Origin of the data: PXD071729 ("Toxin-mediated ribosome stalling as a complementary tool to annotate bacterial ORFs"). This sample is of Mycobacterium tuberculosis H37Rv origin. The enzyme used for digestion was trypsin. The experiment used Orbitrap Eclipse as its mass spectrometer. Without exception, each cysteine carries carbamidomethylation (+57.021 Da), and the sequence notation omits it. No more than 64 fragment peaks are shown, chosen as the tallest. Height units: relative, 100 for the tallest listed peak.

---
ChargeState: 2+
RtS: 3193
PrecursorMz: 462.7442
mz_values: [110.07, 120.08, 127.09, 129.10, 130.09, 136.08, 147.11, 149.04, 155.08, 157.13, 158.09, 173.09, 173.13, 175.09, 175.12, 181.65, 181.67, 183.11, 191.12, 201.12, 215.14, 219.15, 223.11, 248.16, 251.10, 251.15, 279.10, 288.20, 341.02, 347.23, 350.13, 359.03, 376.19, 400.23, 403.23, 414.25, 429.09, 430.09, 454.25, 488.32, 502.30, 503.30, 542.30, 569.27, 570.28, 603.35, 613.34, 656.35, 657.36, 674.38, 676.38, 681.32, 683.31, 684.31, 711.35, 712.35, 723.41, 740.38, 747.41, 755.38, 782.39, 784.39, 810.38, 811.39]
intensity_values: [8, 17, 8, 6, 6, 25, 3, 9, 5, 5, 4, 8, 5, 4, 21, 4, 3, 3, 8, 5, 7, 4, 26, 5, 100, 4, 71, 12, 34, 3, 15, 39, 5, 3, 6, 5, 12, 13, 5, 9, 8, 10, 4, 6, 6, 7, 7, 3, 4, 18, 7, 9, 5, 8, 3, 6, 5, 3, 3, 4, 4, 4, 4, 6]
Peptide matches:
#1 SYADLTVR (almost certain, 99%)
Calculated monoisotopic mass: 923.4712 Da
Matched intensity: 33%
Bonds covered: 3 of 7
Taxon: Mycobacterium tuberculosis
Residues whose order the peaks leave open: S1-Y2, A3-D4, L5-V7
Fragment ions: 136.08: immonium Y | 158.09: y1-NH3 | 175.12: y1 | 223.11: a2 | 251.10: b2 | 350.13: int(YAD) | 488.32: y4 | 657.36: y6-NH3 | 674.38: y6